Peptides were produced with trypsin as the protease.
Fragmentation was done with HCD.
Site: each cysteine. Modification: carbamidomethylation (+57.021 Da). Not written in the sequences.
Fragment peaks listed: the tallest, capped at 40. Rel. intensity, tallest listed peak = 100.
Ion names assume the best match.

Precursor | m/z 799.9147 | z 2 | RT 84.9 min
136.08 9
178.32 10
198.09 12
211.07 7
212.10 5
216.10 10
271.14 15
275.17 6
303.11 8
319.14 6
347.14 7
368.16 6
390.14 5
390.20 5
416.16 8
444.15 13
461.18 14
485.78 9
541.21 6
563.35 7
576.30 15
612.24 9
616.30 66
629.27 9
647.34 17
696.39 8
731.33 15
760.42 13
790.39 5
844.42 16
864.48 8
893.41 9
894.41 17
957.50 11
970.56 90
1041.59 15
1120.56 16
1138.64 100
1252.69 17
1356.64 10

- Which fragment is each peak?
  y11 1138.64; y9 970.56; y6 647.34; y12 1252.69; y5 576.30; y10 1041.59; b5 461.18; y7 760.42; b5-NH3 444.15; b3-H2O 198.09; b3 216.10; b7-NH3 612.24; b7 629.27; y9++ 485.78; internal GMN 303.11; internal PAPLLA 563.35; b4 347.14; y2 275.17; a4 319.14; b6-NH3 541.21; internal NP 212.10; y3 390.20; internal SGMN 390.14

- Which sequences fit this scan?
  ASGMNPAPLLASVDQK
How sure: 99%

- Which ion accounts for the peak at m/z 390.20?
  m/z 390.20, ion y3, the last 3 residues (DQK), charge 1+.

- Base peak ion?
  The peak at m/z 1138.64 belongs to y11, i.e. the last 11 residues (PAPLLASVDQK), charge 1+.

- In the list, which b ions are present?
  b3, b4, b5 and b7.

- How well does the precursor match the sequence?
  Calculated m/z 799.9140 implies an error of +0.9 ppm.